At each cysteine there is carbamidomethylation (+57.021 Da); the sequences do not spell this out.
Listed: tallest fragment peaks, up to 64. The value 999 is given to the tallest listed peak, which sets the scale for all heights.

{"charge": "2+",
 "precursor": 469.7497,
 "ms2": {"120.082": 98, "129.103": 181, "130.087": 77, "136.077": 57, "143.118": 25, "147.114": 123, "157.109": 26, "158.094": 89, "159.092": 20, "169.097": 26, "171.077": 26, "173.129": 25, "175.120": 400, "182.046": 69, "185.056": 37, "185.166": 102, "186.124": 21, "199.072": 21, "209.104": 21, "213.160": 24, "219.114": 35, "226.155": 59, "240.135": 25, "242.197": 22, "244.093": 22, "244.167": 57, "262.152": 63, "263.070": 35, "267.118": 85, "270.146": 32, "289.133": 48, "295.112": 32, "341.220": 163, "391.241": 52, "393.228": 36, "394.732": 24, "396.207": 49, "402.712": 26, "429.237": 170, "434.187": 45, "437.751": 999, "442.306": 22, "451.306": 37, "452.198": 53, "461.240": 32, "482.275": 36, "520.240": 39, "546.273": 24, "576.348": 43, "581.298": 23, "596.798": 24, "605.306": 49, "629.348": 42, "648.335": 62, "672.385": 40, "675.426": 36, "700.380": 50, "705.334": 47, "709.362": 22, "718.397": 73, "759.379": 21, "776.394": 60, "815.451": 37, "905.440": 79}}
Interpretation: RLM(+15.99)EFAR [85%]
Elemental formula: C40H67N13O11S
Precursor mass error: +4.8 ppm
Backbone bonds with an ion: 2 of 6
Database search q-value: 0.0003
Ions assigned:
120.082,imm(F)
157.109,y1-H2O
158.094,y1-NH3
175.120,y1
242.197,a2
393.228,y3
437.751,precursor-CH4SO^2+
461.240,precursor-NH3^2+
482.275,b4-CH4SO
546.273,b4
605.306,y5-CH4SO
700.380,b6-CH4SO

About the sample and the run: Organism: Arabidopsis thaliana. Conditions of this sample: strain: Col-0; genotype: wild type; material: seedlings (cotyledons); treatment: lincomycin; time: 6 days after sowing; extract: soluble protein fraction. The digesting enzyme was trypsin. The peptides were measured on Q Exactive.